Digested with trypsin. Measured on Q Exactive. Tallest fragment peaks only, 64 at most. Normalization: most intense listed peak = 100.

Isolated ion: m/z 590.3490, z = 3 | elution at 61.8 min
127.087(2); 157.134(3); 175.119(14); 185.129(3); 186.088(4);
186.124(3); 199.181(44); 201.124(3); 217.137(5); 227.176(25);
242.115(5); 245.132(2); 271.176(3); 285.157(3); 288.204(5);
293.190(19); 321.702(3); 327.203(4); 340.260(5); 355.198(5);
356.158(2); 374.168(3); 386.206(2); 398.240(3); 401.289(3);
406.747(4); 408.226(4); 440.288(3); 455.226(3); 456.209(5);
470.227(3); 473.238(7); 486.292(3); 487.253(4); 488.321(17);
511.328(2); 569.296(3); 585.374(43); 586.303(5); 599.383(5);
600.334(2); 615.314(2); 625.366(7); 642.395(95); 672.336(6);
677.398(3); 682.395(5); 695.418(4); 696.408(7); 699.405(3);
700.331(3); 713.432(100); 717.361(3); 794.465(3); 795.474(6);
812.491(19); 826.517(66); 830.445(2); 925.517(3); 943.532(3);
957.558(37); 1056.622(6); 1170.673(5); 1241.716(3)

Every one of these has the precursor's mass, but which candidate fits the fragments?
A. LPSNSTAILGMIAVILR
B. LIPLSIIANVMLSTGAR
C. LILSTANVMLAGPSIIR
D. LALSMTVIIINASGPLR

C - LILSTANVMLAGPSIIR.

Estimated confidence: 99%
Peaks accounted for:
y1: 175.119
y2: 288.204
y3: 401.289
y4: 488.321
y5: 585.374
y5++: 293.190
y6: 642.395
y6++: 321.702
y8: 826.517
y9: 957.558
y11: 1170.673
y12: 1241.716
b2: 227.176
b3: 340.260
b6: 599.383
b8: 812.491
b9: 943.532
b10: 1056.622
y2-NH3: 271.176
y6-NH3: 625.366
y7-NH3: 696.408
b7-H2O: 695.418
b9-H2O: 925.517
a2: 199.181
int(LA-CO): 157.134
int(LA): 185.129
int(AN): 186.088
int(LS): 201.124
int(ML-CO): 217.137
int(GPS): 242.115
int(ML): 245.132
int(ANV): 285.157
int(GPSI): 355.198
int(STAN): 374.168
int(TANV): 386.206